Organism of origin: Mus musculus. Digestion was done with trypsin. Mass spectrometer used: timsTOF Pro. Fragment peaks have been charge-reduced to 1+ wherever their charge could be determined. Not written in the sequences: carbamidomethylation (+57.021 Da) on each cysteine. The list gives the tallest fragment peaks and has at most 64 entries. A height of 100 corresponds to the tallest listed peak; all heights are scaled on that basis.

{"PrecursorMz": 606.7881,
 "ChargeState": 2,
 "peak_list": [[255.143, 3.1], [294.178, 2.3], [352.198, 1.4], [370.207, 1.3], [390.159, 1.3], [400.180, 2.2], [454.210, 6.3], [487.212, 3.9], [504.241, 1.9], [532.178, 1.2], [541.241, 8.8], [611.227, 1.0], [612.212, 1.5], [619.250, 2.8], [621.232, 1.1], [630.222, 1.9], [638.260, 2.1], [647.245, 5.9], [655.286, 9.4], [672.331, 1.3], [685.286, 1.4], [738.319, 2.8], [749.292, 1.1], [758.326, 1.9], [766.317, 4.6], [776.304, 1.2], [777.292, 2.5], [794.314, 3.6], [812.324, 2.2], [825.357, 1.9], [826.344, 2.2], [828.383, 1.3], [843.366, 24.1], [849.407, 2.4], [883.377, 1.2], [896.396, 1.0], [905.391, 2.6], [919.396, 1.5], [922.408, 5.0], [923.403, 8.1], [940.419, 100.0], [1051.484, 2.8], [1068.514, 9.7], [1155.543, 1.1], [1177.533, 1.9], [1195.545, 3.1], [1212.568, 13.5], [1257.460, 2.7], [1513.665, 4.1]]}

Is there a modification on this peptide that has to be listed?
No.

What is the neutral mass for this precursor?
Result 1211.562 Da; calc: (m/z − 1.00728) × 2.

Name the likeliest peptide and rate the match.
{"GSKPSTNSCFK": "firm, 99%"}

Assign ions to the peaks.
255.143 → b(3)-H2O
294.178 → y(2)
352.198 → b(4)-H2O
370.207 → b(4)
390.159 → int(STNS)
400.180 → int(PSTN)
454.210 → y(3)
487.212 → int(PSTNS)
541.241 → y(4)
638.260 → y(5)-NH3
647.245 → int(PSTNSC)
655.286 → y(5)
672.331 → b(7)
738.319 → y(6)-H2O
825.357 → y(7)-H2O
826.344 → y(7)-NH3
843.366 → y(7)
919.396 → b(9)
922.408 → y(8)-H2O
923.403 → y(8)-NH3
940.419 → y(8)
1051.484 → y(9)-NH3
1068.514 → y(9)
1155.543 → y(10)
1212.568 → precursor

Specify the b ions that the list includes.
b4, b7 and b9.

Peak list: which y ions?
y2, y3, y4, y5, y7, y8, y9 and y10.

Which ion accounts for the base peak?
Ion y(8) is the peak at m/z 940.419: the last 8 residues (PSTNSCFK), charge 1+.